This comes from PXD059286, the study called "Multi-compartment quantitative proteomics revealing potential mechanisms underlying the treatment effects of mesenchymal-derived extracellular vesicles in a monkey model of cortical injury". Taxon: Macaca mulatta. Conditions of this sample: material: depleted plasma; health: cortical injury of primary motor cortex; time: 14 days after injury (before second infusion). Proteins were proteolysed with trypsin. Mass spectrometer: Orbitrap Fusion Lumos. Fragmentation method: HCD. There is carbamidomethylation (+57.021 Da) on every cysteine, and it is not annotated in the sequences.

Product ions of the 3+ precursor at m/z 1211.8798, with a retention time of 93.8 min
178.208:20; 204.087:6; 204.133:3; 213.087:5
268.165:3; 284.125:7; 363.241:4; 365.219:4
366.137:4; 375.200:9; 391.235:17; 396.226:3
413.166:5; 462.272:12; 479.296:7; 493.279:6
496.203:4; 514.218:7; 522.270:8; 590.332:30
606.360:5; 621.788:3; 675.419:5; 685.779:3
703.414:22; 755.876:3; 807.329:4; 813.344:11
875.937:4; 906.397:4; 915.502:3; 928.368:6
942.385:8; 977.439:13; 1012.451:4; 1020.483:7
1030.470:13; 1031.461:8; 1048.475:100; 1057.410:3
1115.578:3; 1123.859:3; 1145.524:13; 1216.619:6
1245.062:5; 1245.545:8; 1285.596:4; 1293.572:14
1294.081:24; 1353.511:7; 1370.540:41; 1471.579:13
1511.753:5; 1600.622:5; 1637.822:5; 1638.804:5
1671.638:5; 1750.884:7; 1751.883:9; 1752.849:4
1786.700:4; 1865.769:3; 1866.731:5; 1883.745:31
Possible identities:
  KCSGTEGSVAAPPPVAQLPDAETPSEEDCMFGNGK, 0.99
Modifications: only the fixed ones | Molecular formula: C151H237N41O57S3 | Cleavages seen: 19 of 34 | Taxon: Macaca mulatta
Interpreted peaks:
1048.48 b11
1370.54 y12
1883.75 y17
590.33 internal PPPVAQ
1294.08 y24(2+) 13C
391.24 internal PPPV
1293.57 y24(2+)
1145.52 b12
1471.58 y13
1030.47 b11-H2O
977.44 b10
462.27 internal PPPVA
813.34 y7
375.20 y4
1751.88 b18 13C
522.27 y5
1031.46 b11-NH3
942.39 y17(2+)
1353.51 y12-NH3
1750.88 b18
284.13 internal PDA
514.22 internal PDAET
1020.48 a11
493.28 internal PPVAQ
928.37 y8
1600.62 y14
213.09 internal PD
1866.73 y17-NH3
413.17 internal PDAE
1637.82 b17
1671.64 y15
606.36 internal PPVAQL
1245.06 y23(2+)
1786.70 y16
875.94 b18(2+)
906.40 b9
365.22 internal PPVA
807.33 b8
1865.77 y17-H2O
621.79 b13(2+)
685.78 y12(2+)
1057.41 y9
204.13 y2
396.23 internal PVAQ
268.17 internal PVA